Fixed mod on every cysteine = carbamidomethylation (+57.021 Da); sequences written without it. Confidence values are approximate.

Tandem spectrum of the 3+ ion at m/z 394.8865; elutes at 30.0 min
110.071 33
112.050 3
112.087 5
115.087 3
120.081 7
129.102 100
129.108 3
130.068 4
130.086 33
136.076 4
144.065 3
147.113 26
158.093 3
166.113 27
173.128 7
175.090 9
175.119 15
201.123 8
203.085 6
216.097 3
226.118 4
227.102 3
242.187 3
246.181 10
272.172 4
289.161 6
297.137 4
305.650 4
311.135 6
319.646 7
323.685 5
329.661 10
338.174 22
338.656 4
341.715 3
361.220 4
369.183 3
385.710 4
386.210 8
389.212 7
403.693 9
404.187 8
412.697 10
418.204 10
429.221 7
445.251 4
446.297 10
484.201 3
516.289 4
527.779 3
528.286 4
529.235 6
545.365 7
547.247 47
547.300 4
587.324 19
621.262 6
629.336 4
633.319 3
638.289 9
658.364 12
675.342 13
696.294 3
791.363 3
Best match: KNEEHVSLVK
Est. probability: 99%
Formula: C51H87N15O17; Intensity explained: 47%; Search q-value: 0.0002; Precursor neutral mass: 1181.638 Da; Order taken from the database: N2-E4
Ions assigned:
- 147.113: y1
- 246.181: y2
- 446.297: y4
- 545.365: y5
- 341.715: y6++
- 527.779: y9++
- 638.289: b5
- 319.646: b5++
- 369.183: b6++
- 412.697: b7++
- 129.102: y1-H2O
- 130.086: y1-NH3
- 226.118: b2-NH3
- 484.201: b4-NH3
- 621.262: b5-NH3
- 311.135: b5-NH3++
- 403.693: b7-H2O++
- 404.187: b7-NH3++
- 389.212: precursor-NH3+++
- 110.071: H immonium

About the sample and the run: Sample details: organism: Brassica napus; material: rapeseed protein isolate; extract: alkaline extraction, acid precipitation, soluble at pH 7.2, ultrafiltration 3 kDa. Digestion was done with trypsin. For these measurements the instrument was Orbitrap Exploris 480 and fragmentation was done by HCD.